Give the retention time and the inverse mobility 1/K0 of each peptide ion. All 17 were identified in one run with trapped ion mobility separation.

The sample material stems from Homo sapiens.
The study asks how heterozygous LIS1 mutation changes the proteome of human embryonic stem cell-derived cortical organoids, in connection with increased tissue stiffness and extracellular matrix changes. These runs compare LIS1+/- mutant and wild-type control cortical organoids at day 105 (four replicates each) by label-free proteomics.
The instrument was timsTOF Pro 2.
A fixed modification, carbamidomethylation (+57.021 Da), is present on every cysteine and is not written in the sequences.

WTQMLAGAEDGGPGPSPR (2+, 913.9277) RT 44.9 min; 1/K0 = 1.058
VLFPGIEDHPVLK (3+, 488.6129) RT 55.1 min; 1/K0 = 0.801
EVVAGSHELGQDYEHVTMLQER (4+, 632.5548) RT 46.4 min; 1/K0 = 0.879
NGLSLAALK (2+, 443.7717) RT 41.6 min; 1/K0 = 0.776
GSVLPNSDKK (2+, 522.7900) RT 6.1 min; 1/K0 = 0.831
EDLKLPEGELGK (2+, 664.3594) RT 39.0 min; 1/K0 = 0.919
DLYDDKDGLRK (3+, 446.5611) RT 16.1 min; 1/K0 = 0.718
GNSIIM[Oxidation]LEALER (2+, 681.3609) RT 56.1 min; 1/K0 = 0.935
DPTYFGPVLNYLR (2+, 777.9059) RT 78.4 min; 1/K0 = 0.981
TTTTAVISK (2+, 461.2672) RT 10.5 min; 1/K0 = 0.762
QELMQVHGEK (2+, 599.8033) RT 11.8 min; 1/K0 = 0.880
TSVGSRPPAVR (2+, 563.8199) RT 9.1 min; 1/K0 = 0.861
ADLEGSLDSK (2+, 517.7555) RT 21.2 min; 1/K0 = 0.823
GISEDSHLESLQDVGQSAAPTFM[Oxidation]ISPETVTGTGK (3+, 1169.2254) RT 65.6 min; 1/K0 = 1.078
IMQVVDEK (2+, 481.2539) RT 21.1 min; 1/K0 = 0.797
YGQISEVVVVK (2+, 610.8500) RT 42.8 min; 1/K0 = 0.897
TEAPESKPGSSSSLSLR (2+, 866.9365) RT 20.6 min; 1/K0 = 1.058